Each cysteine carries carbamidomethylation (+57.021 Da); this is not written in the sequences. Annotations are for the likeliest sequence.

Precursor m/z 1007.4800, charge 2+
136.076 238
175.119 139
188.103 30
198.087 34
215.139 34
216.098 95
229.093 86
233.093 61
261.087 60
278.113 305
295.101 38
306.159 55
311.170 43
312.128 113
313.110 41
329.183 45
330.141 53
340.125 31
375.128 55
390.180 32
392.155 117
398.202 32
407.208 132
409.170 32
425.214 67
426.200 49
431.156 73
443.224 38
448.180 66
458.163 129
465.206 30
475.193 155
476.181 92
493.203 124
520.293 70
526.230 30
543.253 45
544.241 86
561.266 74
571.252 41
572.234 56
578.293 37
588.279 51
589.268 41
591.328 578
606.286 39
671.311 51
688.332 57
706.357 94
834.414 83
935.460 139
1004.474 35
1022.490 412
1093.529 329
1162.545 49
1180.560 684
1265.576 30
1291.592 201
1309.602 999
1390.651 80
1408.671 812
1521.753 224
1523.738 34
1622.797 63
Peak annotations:
mz,ion
175.119,y1
306.159,y2
407.208,y3
520.293,y4
591.328,y5
706.357,y6
935.460,y8
1022.490,y9
1093.529,y10
1309.602,y12
1408.671,y13
1521.753,y14
1622.797,y15
278.113,b2
392.155,b3
493.203,b4
606.286,b5
390.180,y3-NH3
1004.474,y9-H2O
1390.651,y13-H2O
261.087,b2-NH3
375.128,b3-NH3
475.193,b4-H2O
476.181,b4-NH3
588.279,b5-H2O
688.332,b6-NH3
1162.545,b11-H2O
465.206,a4
578.293,a5
188.103,int. NT-CO
198.087,int. NT-H2O
215.139,int. TL
216.098,int. NT
229.093,int. NN
311.170,int. NTL-H2O
312.128,int. NNT-H2O
329.183,int. NTL
330.141,int. NNT
443.224,int. NNTL
136.076,imm. Y
Match: YNNTLVESASTQDALTMR - secure
Modified residues: none
Calculated monoisotopic mass: 2012.9473 Da
Explained intensity: 75%
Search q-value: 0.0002
Stretches of unproven order: Y1-N2, E7-S8, T11-Q12

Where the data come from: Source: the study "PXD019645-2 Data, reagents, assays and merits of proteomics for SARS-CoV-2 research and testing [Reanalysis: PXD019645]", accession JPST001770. Protein cleavage by trypsin. Instrument of acquisition: Orbitrap Fusion Lumos.